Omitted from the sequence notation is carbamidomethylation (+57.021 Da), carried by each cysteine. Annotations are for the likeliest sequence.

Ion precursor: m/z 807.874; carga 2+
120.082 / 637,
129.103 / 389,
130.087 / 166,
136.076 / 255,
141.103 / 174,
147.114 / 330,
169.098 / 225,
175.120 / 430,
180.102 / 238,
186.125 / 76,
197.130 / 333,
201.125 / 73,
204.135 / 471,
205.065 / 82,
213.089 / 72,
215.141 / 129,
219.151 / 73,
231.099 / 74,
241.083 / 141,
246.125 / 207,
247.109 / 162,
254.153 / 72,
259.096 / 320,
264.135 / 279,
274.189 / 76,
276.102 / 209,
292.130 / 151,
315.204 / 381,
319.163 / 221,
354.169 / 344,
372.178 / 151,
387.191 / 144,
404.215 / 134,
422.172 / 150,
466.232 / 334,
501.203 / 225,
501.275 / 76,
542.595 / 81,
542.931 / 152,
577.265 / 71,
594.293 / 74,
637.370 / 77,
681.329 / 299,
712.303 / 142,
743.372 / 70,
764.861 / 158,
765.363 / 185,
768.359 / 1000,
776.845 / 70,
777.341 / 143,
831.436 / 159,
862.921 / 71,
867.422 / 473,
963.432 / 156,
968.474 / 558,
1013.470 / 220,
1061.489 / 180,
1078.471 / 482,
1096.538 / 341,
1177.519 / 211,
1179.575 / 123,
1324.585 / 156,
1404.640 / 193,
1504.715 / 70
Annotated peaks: y1 = 147.114; y2 = 204.135; y3 = 319.163; y4 = 466.232; y5 = 594.293; y6 = 681.329; y7 = 768.359; y8 = 867.422; y9 = 968.474; y10 = 1096.538; b2 = 259.096; b3 = 372.178; y1-H2O = 129.103; y1-NH3 = 130.087; y2-H2O = 186.125; y5-NH3 = 577.265; y11-CH4SO = 1179.575; b2-H2O = 241.083; b3-H2O = 354.169; b4-H2O = 501.203; b13-CH4SO = 1404.640; a2 = 231.099; TV internal = 201.125; M[+15.9949]Q internal = 276.102; immonium F = 120.082
Sequences that fit:
1. EELM[+15.9949]QTVSSQFDGK	99%
Mods: oxidation on M4; Formula: C67H107N17O27S; Calculated mass: 1613.7243 Da; Cleavages seen: 12 of 13; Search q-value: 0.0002

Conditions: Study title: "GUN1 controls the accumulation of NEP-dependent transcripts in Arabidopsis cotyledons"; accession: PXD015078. organism=Arabidopsis thaliana. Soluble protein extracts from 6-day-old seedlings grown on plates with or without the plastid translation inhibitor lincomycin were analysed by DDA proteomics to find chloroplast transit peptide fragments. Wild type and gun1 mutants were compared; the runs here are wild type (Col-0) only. The sample: strain: Col-0; genotype: wild type; material: seedlings (cotyledons); treatment: none (no lincomycin); time: 6 days after sowing; extract: soluble protein fraction. The proteins were cleaved with trypsin. The instrument used was Q Exactive.